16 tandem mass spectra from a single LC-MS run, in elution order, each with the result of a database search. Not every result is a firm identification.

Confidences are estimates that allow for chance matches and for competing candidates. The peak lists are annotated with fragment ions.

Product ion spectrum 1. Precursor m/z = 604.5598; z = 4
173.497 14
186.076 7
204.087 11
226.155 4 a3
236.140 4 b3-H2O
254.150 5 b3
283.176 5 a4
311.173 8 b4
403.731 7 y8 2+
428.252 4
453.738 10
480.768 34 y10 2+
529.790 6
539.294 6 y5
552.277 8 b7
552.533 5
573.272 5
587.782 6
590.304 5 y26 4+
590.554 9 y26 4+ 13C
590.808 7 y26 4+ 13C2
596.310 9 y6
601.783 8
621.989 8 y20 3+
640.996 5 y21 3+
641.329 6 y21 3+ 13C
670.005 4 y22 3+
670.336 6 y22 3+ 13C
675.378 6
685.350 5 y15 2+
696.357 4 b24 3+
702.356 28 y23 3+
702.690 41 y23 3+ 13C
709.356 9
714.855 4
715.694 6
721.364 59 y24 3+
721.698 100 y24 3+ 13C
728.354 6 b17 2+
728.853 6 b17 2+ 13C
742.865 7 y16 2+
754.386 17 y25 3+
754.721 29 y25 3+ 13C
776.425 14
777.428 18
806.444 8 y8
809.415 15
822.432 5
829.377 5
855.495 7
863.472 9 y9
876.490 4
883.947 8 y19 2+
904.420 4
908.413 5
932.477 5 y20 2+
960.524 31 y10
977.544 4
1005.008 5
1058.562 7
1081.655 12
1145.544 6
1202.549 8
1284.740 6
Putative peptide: GPVGPSGPPGKDGASGHPGPIGPP(ox)GPR, probability 0.65

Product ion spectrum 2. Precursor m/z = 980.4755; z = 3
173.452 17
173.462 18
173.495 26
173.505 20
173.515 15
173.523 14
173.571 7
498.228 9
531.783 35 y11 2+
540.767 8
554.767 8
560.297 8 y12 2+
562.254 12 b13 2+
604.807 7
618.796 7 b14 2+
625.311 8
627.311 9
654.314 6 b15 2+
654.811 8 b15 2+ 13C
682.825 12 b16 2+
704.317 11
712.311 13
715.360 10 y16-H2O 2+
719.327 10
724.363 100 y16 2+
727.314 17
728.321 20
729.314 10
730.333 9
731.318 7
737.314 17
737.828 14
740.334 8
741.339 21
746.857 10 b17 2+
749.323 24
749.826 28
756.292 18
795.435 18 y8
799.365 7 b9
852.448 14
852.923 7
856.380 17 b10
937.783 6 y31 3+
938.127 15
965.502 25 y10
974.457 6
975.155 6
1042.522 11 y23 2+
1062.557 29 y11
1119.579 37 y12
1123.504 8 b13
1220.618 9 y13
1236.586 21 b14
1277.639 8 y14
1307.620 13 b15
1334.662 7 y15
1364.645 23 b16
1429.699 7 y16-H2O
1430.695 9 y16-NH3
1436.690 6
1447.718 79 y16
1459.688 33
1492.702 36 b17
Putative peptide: GAP(ox)GEKGEGGPP(ox)GIAGQP(ox)GGTGPP(ox)GPP(ox)GPQGVK, probability 0.30

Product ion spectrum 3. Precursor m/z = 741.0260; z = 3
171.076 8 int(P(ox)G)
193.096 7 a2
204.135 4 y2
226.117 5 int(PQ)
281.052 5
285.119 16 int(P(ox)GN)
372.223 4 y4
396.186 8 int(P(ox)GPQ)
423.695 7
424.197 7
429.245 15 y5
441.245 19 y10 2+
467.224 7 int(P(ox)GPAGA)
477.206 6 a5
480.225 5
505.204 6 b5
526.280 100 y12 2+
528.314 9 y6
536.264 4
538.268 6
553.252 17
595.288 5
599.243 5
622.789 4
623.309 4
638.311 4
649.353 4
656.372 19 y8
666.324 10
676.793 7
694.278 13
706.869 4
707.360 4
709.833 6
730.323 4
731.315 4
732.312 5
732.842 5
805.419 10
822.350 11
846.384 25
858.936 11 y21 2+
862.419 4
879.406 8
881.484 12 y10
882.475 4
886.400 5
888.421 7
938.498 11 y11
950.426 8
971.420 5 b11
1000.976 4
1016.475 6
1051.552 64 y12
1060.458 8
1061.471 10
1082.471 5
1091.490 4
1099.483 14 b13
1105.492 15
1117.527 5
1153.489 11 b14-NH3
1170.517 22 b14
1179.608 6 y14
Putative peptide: GYP(ox)GNP(ox)GPAGAAGAP(ox)GPQGAVGPAGK, probability 0.65

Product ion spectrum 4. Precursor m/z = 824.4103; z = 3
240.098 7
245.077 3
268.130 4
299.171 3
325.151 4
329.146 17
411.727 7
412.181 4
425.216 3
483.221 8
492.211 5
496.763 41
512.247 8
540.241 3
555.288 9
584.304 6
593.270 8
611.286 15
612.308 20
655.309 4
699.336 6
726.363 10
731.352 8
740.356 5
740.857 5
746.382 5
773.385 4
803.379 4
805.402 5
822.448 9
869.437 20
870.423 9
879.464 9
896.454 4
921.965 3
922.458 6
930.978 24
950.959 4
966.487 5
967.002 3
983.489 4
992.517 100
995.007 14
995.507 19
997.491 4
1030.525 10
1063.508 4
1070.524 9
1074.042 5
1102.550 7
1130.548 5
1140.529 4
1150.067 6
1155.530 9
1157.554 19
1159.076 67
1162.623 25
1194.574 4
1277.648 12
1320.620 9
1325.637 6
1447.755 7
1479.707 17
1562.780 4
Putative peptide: no peptide assigned

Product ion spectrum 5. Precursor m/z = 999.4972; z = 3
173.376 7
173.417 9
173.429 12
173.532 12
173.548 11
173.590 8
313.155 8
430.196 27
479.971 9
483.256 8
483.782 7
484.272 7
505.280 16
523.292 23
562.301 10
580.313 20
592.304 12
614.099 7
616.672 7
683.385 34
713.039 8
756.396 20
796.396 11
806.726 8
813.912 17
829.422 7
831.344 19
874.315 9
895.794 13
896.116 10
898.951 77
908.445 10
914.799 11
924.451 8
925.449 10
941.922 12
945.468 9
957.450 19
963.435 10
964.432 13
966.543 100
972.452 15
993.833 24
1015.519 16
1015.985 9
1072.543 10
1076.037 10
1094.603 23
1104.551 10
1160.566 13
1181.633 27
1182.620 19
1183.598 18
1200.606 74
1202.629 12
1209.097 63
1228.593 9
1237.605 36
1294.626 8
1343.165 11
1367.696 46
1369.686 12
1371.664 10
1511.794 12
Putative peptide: no reliable match

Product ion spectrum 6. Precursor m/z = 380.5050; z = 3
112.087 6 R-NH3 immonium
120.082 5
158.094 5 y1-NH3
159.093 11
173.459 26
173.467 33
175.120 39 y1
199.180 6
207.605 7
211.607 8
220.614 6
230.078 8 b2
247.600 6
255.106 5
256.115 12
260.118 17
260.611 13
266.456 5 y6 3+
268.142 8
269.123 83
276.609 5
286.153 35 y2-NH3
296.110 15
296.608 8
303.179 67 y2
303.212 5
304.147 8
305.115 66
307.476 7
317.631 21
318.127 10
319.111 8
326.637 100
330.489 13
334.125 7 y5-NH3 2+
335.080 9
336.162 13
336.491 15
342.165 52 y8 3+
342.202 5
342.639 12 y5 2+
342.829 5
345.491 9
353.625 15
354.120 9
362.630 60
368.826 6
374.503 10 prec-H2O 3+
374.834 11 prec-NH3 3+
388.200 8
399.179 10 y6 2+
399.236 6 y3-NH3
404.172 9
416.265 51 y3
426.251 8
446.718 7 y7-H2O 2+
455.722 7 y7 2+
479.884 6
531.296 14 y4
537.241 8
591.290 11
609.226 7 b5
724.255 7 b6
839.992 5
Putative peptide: DNLLDDLQR, carrying a calcium ion in place of two protons (+37.947 Da) at an undetermined site, probability 0.90

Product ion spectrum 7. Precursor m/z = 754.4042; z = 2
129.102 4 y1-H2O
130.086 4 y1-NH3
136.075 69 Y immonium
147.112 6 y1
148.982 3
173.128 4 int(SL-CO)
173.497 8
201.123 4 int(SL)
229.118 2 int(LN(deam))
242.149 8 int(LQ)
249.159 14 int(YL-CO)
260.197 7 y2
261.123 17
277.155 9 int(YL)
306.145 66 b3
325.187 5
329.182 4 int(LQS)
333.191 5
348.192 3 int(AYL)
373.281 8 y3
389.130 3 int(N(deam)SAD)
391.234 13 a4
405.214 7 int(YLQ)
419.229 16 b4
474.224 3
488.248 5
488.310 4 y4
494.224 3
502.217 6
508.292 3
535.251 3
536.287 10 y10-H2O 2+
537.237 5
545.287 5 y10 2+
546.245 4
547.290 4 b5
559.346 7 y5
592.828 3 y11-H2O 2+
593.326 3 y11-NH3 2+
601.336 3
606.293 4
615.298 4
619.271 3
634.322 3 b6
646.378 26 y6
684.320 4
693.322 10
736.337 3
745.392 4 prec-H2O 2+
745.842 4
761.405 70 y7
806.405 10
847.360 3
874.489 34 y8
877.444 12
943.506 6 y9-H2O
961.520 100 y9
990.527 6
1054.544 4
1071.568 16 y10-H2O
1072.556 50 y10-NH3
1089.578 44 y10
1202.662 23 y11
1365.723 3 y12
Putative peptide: AAYLQSLN(deam)SADLLK, probability 0.99
Calculated monoisotopic mass: 1506.7930 Da; Precursor error: +0.6 ppm; Explained intensity: 83%; Bond coverage: 12 of 13; Residues whose order the peaks leave open: none

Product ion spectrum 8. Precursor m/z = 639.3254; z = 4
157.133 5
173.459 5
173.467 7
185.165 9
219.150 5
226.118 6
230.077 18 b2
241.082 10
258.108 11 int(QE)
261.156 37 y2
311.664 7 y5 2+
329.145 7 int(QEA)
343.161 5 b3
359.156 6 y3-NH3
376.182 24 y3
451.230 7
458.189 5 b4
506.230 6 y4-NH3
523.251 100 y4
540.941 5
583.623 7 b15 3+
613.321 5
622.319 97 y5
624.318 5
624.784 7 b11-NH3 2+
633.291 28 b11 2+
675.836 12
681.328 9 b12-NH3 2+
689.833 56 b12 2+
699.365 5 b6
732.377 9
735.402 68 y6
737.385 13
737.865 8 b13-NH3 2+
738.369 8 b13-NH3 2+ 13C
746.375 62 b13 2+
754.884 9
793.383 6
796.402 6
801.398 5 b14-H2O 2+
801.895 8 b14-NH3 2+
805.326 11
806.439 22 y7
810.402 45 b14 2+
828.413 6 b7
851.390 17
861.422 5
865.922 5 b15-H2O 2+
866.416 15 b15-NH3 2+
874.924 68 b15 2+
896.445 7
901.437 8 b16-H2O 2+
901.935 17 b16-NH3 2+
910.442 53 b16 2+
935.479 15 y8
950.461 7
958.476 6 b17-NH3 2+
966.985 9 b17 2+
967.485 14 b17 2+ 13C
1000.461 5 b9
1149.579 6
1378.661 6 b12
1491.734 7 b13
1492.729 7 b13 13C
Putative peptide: NN(deam)IDKLEGDHQLIQEALVFDNK, probability 0.50; or N(deam)NIDKLEGDHQLIQEALVFDNK, probability 0.45
Taxon: Sus scrofa

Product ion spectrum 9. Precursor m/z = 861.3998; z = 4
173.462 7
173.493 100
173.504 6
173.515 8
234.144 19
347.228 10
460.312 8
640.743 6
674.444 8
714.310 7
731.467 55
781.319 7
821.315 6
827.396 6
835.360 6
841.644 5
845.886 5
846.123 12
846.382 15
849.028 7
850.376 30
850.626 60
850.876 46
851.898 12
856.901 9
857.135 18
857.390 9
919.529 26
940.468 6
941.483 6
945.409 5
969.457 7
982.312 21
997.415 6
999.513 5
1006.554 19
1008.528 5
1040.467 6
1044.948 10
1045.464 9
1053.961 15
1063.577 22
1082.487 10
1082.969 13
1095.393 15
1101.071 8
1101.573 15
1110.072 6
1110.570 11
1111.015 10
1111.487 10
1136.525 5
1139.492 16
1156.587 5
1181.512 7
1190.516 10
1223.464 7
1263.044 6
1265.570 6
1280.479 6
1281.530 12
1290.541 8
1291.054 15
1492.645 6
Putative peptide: no peptide assigned

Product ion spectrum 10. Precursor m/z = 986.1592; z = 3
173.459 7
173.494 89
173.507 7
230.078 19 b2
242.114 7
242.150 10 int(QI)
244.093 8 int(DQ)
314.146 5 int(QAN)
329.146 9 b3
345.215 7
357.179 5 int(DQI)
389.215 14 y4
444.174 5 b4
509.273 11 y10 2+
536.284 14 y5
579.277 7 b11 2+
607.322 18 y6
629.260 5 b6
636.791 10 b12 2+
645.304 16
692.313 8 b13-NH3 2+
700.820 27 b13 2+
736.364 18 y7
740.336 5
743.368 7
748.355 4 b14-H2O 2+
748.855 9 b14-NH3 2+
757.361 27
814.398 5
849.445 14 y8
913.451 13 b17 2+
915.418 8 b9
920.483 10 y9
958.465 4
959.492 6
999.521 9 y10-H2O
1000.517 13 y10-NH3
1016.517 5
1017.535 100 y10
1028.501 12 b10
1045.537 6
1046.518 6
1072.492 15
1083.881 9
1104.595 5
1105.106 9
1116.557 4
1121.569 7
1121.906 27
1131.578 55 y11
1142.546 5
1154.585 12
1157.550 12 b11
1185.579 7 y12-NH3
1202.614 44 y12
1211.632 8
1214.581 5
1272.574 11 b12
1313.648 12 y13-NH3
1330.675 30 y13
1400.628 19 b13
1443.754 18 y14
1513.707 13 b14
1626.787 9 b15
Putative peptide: DNVN(deam)ANKGTLEDQIIQANPALEAFGNAK, probability 0.90; or DNVNAN(deam)KGTLEDQIIQANPALEAFGNAK, probability 0.05
Calculated monoisotopic mass: 2955.4574 Da; Precursor error: -0.5 ppm; Explained intensity: 66%; Bond coverage: 20 of 27; Residues whose order the peaks leave open: D1-N2, A5-N6, K7-T9, G25-K28

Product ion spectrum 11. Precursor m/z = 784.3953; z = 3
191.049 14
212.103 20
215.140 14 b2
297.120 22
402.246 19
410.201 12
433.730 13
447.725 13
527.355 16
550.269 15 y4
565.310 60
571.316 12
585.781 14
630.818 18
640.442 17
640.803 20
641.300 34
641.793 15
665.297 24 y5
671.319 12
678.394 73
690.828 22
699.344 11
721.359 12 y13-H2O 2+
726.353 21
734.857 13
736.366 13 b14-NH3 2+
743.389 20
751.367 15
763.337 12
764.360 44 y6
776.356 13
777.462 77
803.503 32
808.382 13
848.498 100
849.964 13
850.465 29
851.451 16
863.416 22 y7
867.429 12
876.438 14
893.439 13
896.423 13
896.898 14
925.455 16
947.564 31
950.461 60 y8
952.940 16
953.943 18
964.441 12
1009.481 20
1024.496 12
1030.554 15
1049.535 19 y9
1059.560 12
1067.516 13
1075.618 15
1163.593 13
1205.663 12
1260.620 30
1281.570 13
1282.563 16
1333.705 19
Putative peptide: LTGM(ox)AFRVPTPDVSVVDLTC(cm)R, probability 0.60; or LTGM(ox)AFRVPTPN(deam)VSVVDLTC(cm)R, probability 0.15; or LTGM(ox)AFRVPTPNVSVVDLTC(cm)R at M+1, probability 0.10

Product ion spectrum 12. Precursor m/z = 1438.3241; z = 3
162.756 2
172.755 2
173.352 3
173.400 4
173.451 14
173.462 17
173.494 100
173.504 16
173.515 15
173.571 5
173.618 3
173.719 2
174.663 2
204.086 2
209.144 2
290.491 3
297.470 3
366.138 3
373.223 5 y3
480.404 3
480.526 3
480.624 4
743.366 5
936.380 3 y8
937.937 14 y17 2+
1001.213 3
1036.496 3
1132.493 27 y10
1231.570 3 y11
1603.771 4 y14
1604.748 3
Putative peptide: VEYTPYEEGLHSVDVTYDGSPVPSSPFQVPVTEGC(cm)DPTR at M+1, probability 0.60

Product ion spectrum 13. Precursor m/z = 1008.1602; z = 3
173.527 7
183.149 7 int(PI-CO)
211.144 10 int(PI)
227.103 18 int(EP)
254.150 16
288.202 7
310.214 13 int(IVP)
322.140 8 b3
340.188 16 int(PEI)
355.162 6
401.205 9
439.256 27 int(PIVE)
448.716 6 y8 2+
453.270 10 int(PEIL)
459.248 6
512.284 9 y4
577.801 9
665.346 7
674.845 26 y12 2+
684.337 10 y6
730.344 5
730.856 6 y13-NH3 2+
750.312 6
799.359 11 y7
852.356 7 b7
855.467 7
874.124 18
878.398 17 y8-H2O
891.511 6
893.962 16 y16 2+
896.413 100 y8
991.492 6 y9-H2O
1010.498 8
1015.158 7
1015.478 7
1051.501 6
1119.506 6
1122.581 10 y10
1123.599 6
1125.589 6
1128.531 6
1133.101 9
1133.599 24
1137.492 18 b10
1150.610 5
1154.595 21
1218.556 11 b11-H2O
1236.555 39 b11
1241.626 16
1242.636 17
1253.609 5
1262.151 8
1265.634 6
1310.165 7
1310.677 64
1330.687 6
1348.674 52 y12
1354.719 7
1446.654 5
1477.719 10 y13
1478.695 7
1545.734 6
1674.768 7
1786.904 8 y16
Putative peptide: YASIC(cm)QQN(deam)GIVPIVEPEILPDGDHDLK, probability 0.85
Calculated monoisotopic mass: 3021.4641 Da; Precursor error: -1.8 ppm; Explained intensity: 55%; Bond coverage: 11 of 26; Residues whose order the peaks leave open: Y1-S3, I4-Q7, N8-I10, P12-V14, P16-E17, G22-D23, H24-K27

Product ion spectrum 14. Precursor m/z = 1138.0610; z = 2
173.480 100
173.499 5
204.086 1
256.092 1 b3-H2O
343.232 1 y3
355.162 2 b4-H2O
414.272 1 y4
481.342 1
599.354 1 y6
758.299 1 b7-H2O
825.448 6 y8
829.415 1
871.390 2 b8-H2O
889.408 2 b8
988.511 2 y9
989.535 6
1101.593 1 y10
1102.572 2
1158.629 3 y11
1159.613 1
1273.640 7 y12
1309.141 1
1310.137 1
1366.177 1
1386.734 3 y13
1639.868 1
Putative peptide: DGTVLC(cm)ELIN(deam)GLYPEGQAPVK, probability 0.85
Calculated monoisotopic mass: 2274.1090 Da; Precursor error: -0.7 ppm; Explained intensity: 22%; Bond coverage: 9 of 20; Residues whose order the peaks leave open: D1-L8, P14-E15, G16-Q17, P19-K21

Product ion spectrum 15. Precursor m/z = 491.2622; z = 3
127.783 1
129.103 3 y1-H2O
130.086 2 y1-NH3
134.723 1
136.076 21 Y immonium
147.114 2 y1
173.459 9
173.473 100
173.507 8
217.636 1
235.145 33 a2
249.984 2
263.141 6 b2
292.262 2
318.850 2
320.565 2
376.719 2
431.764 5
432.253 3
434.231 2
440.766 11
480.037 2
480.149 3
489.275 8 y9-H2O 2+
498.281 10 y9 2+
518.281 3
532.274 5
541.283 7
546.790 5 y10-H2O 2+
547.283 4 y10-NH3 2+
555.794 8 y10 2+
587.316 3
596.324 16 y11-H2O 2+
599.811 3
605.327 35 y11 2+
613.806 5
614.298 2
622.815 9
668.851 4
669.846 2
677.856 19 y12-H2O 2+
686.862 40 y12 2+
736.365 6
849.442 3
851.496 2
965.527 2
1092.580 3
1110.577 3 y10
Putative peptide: VYVDDGLISLLVK plus a calcium ion in place of two protons (+37.947 Da), site not determined, probability 0.40

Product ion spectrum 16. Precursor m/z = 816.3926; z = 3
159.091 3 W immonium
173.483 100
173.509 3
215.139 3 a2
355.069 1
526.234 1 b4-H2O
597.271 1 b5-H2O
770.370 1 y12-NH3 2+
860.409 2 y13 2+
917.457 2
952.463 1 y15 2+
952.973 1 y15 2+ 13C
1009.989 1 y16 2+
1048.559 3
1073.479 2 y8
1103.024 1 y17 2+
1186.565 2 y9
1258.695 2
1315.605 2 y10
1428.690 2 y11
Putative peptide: ELWDALYQLEIDK(cm)FEYGEK, probability 0.30

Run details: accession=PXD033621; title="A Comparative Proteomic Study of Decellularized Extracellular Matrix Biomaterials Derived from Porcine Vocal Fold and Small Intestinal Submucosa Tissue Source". Source species: Sus scrofa. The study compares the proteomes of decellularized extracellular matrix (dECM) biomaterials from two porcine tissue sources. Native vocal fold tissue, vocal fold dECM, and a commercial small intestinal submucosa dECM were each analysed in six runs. Sample conditions: material: vocal fold; treatment: native (not decellularized). For digestion, trypsin was used. For these measurements the instrument was Orbitrap Fusion.